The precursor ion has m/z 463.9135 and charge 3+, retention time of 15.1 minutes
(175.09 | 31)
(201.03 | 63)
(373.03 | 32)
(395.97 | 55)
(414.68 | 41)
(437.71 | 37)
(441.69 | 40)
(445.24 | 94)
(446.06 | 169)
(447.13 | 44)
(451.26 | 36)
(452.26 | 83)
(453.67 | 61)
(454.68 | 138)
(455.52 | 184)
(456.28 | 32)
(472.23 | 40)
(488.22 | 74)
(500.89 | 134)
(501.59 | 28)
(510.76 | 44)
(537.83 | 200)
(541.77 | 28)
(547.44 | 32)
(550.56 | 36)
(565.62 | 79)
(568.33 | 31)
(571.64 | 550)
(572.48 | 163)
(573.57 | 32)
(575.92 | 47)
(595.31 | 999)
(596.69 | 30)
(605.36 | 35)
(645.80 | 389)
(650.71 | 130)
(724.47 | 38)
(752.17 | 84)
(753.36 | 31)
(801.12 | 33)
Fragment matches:
* 437.71 = y7^2
* 537.83 = y9^2
* 595.31 = y10^2
* 645.80 = y11^2
* 201.03 = b2
Proposed peptides: {"VTDVTKIEDNQK": 0.99}
PTMs: none
Molecular formula: C58H100N16O23
Monoisotopic mass: 1388.7147 Da
Precursor error: +2.8 ppm
Explained intensity: 38%
Taxon: Trichococcus patagoniensis
Neutral mass: 1388.719 Da
Residues the ladder does not order: V4-T5, K6-K12

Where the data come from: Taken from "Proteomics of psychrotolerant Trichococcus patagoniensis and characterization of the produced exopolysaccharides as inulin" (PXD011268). Species: Trichococcus patagoniensis. Sample details: strain: DSM 18806T; material: cells; treatment: growth at 30 °C; extract: French press lysate, in-gel tryptic digest; fraction: gel slice c. Proteolysis: trypsin. Which instrument and fragmentation? LTQ Orbitrap and CID. Fragment tolerance: 0.5 m/z.